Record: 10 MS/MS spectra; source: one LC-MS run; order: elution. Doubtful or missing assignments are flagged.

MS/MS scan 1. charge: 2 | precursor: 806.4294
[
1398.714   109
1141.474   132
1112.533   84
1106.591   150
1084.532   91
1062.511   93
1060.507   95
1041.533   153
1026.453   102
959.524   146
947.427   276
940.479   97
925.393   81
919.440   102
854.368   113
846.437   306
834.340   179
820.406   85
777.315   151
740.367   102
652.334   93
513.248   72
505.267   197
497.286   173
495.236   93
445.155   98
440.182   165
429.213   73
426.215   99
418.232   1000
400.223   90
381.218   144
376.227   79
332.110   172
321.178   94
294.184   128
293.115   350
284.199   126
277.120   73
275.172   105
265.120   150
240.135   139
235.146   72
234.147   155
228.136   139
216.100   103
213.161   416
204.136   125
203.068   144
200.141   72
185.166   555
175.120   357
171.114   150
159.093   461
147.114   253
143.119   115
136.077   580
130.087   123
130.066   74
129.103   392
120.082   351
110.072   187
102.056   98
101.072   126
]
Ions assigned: 101.072 -> Imm-Q; 102.056 -> Imm-E; 120.082 -> Imm-F; 129.103 -> y1-18; 130.087 -> y1-17; 136.077 -> Imm-Y; 147.114 -> y1; 185.166 -> a2; 213.161 -> b2; 216.100 -> SQ internal; 234.147 -> y2; 265.120 -> YE-28 internal; 277.120 -> EF internal; 293.115 -> YE internal; 321.178 -> y3; 376.227 -> b3; 400.223 -> y4-18; 418.232 -> y4; 429.213 -> SQNV internal; 440.182 -> YEF internal; 505.267 -> b4; 652.334 -> b5; 846.437 -> y8; 959.524 -> y9; 1106.591 -> y10; 1398.714 -> y12
Candidate: IVYEFISQNVPSSK as its M+1 isotope, probability 99%

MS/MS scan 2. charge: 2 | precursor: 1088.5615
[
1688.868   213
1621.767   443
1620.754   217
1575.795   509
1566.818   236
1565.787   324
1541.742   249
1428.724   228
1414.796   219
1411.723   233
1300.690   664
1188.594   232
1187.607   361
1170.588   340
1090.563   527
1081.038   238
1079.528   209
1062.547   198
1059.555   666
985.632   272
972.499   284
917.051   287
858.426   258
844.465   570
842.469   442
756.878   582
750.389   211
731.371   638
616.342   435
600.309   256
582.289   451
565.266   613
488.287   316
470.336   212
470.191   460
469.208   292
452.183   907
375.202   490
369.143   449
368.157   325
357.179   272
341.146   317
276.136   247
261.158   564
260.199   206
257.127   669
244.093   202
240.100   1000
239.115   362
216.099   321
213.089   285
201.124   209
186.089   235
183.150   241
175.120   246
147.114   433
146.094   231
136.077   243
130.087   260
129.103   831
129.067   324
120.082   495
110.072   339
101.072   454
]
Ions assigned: 101.072 -> a1; 120.082 -> Imm-F; 129.103 -> y1-18; 130.087 -> y1-17; 147.114 -> y1; 216.099 -> QS internal; 239.115 -> b2-18; 240.100 -> b2-17; 244.093 -> DQ internal; 257.127 -> b2; 261.158 -> y2; 276.136 -> FQ internal; 357.179 -> QID internal; 368.157 -> b3-18; 369.143 -> b3-17; 375.202 -> y3; 469.208 -> b4-18; 470.191 -> b4-17; 488.287 -> y4; 582.289 -> b5-18; 600.309 -> b5; 616.342 -> y5; 731.371 -> y6; 844.465 -> y7; 972.499 -> y8; 1059.555 -> y9; 1079.528 -> precursor-17(2+); 1170.588 -> y10-17; 1187.607 -> y10; 1300.690 -> y11; 1411.723 -> y12-17; 1428.724 -> y12; 1541.742 -> b13-18; 1575.795 -> y13; 1688.868 -> y14
Candidate: QQETLFQLQSQIDQLNNK as its M+1 isotope, probability 99%

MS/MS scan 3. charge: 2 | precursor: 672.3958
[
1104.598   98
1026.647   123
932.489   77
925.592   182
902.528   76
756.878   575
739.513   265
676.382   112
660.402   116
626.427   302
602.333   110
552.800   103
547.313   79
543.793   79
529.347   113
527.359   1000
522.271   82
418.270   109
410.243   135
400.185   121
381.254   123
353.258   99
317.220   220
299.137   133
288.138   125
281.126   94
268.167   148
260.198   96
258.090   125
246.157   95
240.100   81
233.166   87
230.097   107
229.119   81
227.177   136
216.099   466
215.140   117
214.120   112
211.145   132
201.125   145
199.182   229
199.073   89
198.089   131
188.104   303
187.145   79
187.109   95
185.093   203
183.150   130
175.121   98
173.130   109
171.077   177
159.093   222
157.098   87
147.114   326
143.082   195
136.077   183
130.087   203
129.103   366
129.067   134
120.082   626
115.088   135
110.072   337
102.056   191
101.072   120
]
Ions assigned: 129.103 -> y1-18; 130.087 -> y1-17; 147.114 -> y1; 159.093 -> Imm-W; 188.104 -> a2; 198.089 -> b2-18; 199.073 -> b2-17; 216.099 -> b2; 260.198 -> y2; 268.167 -> PLG internal; 299.137 -> b3-18; 317.220 -> y3; 381.254 -> PLGL internal; 400.185 -> b4-18; 527.359 -> y5; 626.427 -> y6; 739.513 -> y7; 925.592 -> y8; 1026.647 -> y9
Candidate: NTTTWIVPLGLK as its M+1 isotope, probability 99%

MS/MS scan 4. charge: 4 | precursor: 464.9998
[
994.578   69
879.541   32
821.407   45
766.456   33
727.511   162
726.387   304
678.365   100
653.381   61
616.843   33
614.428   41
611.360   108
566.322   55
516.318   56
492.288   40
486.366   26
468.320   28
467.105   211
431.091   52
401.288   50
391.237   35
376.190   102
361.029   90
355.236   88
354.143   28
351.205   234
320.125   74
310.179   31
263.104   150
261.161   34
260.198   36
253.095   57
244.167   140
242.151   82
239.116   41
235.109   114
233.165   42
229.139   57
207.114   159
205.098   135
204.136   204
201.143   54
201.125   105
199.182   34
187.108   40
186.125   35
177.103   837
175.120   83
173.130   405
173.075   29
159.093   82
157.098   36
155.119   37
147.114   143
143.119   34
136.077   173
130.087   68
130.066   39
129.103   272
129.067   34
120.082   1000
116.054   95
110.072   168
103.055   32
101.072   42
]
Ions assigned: 101.072 -> a2; 110.072 -> Imm-H; 120.082 -> Imm-F; 129.067 -> b2; 136.077 -> Imm-Y; 175.120 -> y1; 201.143 -> y3(2+); 354.143 -> THD internal; 401.288 -> y3; 516.318 -> y4; 566.322 -> y9(2+); 616.843 -> y10(2+); 653.381 -> y5; 766.456 -> y6; 879.541 -> y7; 994.578 -> y8
Candidate: AGVSFYTHDLLHDILR, probability 99%

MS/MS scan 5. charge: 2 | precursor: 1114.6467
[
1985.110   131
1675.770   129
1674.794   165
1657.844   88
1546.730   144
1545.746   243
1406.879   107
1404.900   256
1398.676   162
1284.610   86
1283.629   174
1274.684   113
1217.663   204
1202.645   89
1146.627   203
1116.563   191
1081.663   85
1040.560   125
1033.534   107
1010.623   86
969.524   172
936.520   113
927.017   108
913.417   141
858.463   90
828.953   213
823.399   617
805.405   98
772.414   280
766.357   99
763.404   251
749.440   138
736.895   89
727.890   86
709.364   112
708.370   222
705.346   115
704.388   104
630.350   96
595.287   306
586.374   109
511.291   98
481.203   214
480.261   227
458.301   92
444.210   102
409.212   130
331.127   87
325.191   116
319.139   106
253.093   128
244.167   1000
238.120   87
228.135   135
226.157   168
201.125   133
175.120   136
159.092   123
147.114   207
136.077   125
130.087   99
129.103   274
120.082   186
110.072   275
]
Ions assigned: 110.072 -> Imm-H; 129.103 -> y1-18; 130.087 -> y1-17; 147.114 -> y1; 226.157 -> y2-18; 244.167 -> y2; 253.093 -> HD internal; 325.191 -> b3-18; 458.301 -> y4; 480.261 -> b4; 595.287 -> b5; 708.370 -> b6; 727.890 -> b14-18(2+); 736.895 -> b14(2+); 763.404 -> b15-18(2+); 772.414 -> b15(2+); 823.399 -> b7; 828.953 -> b16(2+); 927.017 -> b18-18(2+); 1010.623 -> y10; 1033.534 -> b9; 1081.663 -> y11; 1146.627 -> b10; 1217.663 -> b11; 1274.684 -> b12; 1404.900 -> y14
Candidate: DKVHDLDPLLAGPTAIITIPK as its M+1 isotope, probability 99%

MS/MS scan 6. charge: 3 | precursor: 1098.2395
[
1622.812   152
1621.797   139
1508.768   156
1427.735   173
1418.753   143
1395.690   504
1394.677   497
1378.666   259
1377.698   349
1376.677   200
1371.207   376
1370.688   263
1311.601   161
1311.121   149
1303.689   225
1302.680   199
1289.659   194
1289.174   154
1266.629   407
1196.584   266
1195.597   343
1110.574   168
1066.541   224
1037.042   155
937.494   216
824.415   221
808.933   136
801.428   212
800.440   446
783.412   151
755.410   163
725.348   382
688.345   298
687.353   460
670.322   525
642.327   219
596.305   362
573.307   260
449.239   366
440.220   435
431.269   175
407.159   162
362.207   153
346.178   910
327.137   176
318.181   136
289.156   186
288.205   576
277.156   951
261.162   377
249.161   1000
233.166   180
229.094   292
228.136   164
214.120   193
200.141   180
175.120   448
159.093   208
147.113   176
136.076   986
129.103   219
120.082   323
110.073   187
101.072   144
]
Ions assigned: 101.072 -> Imm-Q; 110.073 -> Imm-H; 120.082 -> Imm-F; 136.076 -> Imm-Y; 175.120 -> y1; 249.161 -> a2; 277.156 -> b2; 288.205 -> y2; 318.181 -> y5-18(2+); 440.220 -> b3; 808.933 -> y14(2+); 1037.042 -> y19(2+); 1110.574 -> y20(2+); 1289.174 -> y23(2+); 1302.680 -> y11; 1303.689 -> y11 13C; 1370.688 -> y24(2+); 1508.768 -> y26(2+)
Candidate: IYYIYN[Deamidated]EIFGSQLASINPTHNLSIHDIR, probability 75%; else IYYIYNEIFGSQLASINPTHNLSIHDIR as its M+1 isotope, probability 10%

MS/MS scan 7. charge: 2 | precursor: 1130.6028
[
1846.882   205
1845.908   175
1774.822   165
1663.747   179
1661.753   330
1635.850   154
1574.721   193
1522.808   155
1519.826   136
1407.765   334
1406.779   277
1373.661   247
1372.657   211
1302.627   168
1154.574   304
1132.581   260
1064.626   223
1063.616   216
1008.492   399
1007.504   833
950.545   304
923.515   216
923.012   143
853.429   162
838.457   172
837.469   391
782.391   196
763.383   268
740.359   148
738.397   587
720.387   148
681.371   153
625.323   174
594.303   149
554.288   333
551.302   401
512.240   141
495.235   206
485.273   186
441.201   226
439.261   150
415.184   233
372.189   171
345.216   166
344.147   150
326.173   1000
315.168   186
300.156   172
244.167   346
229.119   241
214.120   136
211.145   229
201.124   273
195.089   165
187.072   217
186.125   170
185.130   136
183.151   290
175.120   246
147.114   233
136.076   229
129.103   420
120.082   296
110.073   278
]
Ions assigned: 110.073 -> Imm-H; 129.103 -> y1-18; 147.114 -> y1; 187.072 -> b2; 214.120 -> VGG internal; 244.167 -> y2; 300.156 -> b3; 326.173 -> LDP internal; 344.147 -> DLD internal; 345.216 -> y3; 415.184 -> b4; 439.261 -> LDPL internal; 441.201 -> DLDP internal; 512.240 -> b5; 554.288 -> PLDID internal; 625.323 -> b6; 681.371 -> y7; 720.387 -> y8-18; 738.397 -> y8; 740.359 -> b7; 837.469 -> y9; 853.429 -> b8; 923.012 -> y18(2+); 923.515 -> y18(2+) 13C; 950.545 -> y10; 1063.616 -> y11; 1064.626 -> y11 13C; 1406.779 -> y14; 1635.850 -> b16
Candidate: ADLDPLDIDEVLLVGGAAHTPK as its M+1 isotope, probability 99%

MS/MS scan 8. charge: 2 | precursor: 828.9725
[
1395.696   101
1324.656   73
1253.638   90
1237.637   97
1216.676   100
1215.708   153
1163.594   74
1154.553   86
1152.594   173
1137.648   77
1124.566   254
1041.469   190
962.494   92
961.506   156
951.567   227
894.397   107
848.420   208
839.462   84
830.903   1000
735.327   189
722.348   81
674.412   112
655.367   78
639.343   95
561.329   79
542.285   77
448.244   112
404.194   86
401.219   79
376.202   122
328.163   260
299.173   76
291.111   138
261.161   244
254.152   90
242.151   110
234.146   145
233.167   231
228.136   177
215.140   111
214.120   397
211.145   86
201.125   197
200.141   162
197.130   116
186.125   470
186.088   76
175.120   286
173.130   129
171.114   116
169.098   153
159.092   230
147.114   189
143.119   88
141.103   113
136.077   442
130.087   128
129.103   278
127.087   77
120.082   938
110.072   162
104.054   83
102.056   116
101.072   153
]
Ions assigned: 102.056 -> Imm-E; 129.103 -> y1-18; 130.087 -> y1-17; 147.114 -> y1; 186.125 -> a2; 214.120 -> b2; 234.146 -> y2; 328.163 -> b3; 448.244 -> y4; 561.329 -> y5; 674.412 -> y6
Candidate: NVNIADELLLLDVSK as its M+1 isotope, probability 99%

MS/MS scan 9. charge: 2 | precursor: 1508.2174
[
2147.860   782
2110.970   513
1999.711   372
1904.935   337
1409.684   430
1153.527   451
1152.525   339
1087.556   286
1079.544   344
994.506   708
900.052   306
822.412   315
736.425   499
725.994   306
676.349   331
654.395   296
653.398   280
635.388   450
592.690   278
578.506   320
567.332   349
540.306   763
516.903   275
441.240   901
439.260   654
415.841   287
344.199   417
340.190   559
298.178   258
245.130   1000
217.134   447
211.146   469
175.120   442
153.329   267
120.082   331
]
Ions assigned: 120.082 -> Imm-F; 175.120 -> y1; 340.190 -> PIE internal; 439.260 -> PIEV internal; 441.240 -> b4; 540.306 -> b5; 635.388 -> b6-18; 653.398 -> b6; 736.425 -> b7-18; 822.412 -> y7; 994.506 -> y9; 1904.935 -> b16
Candidate: TPIEVLTIFNETEQEC[Carbamidomethyl]DTAFSGEQVR as its M+2 isotope, probability 55%

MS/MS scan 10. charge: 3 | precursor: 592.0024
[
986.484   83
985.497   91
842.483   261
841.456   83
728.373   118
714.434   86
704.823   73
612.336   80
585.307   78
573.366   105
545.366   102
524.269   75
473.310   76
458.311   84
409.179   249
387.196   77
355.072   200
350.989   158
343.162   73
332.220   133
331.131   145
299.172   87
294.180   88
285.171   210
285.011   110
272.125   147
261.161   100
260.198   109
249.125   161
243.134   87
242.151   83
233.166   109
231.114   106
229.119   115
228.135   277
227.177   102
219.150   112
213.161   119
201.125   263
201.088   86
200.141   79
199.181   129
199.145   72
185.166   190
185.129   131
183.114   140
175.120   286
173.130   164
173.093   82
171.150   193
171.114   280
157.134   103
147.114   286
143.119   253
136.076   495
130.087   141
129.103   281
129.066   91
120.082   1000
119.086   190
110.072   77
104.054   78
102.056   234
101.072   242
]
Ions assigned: 101.072 -> Imm-Q; 102.056 -> Imm-E; 120.082 -> Imm-F; 129.103 -> y1-18; 130.087 -> y1-17; 143.119 -> a2; 147.114 -> y1; 171.114 -> b2; 260.198 -> y2; 299.172 -> QAV internal; 573.366 -> y5
Candidate: VAEFIDQAVNIAIELK as its M+1 isotope, probability 60%

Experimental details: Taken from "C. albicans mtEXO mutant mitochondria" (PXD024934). Sampled organism(s): Candida albicans. The sample: material: isolated mitochondria; extract: FASP trypsin digest. Peptides were produced with trypsin as the protease. Acquisition: HCD on LTQ Orbitrap Elite.